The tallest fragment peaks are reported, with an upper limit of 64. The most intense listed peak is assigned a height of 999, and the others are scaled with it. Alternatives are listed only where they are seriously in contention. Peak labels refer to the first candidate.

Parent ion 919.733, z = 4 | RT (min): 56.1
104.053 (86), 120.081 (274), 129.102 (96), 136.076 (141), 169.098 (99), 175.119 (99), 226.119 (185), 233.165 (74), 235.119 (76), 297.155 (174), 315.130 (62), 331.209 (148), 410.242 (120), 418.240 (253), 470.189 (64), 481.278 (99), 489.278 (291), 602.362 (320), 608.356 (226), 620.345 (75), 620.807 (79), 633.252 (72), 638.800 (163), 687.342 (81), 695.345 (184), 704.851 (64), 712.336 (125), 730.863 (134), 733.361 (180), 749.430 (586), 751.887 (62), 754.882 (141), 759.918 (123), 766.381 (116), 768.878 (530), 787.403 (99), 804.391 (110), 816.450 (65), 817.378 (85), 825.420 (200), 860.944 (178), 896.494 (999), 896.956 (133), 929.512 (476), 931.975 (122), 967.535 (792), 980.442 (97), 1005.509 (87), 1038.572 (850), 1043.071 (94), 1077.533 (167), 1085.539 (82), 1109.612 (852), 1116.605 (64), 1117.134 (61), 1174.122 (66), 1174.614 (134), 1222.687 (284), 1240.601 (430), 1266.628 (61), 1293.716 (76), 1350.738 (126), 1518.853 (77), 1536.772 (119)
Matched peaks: y14 2+ 816.450; y16 2+ 929.512; y18 2+ 1043.071; y19 2+ 1116.605; y20 2+ 1174.122; b3 315.130; b10 1085.539; y1-H2O 129.102; y10-H2O 2+ 608.356; imm M 104.053; imm F 120.081; imm Y 136.076; y20 2+ 13C 1174.614
Peptide: ADQITEKLADMLDFNLPEAVVEREVYGILQQK
P(correct): 60%
Could also be: none close
Probable co-eluting peptide: FLPHIPQEDYPAGALAAAFFIASGVR [z=3] - y1 175.119; y3 331.209; y4 418.240; y5 489.278; y6 602.362; y7 749.430; y8 896.494; y9 967.535; y10 1038.572; b9 1077.533; y11 1109.612; y12 1222.687; b10 1240.601; y16 1518.853

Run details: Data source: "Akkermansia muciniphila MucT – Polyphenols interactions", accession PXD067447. The sample derives from Akkermansia muciniphila ATCC BAA-835. Digested with trypsin. Recorded with HCD fragmentation (instrument: Orbitrap Exploris 480).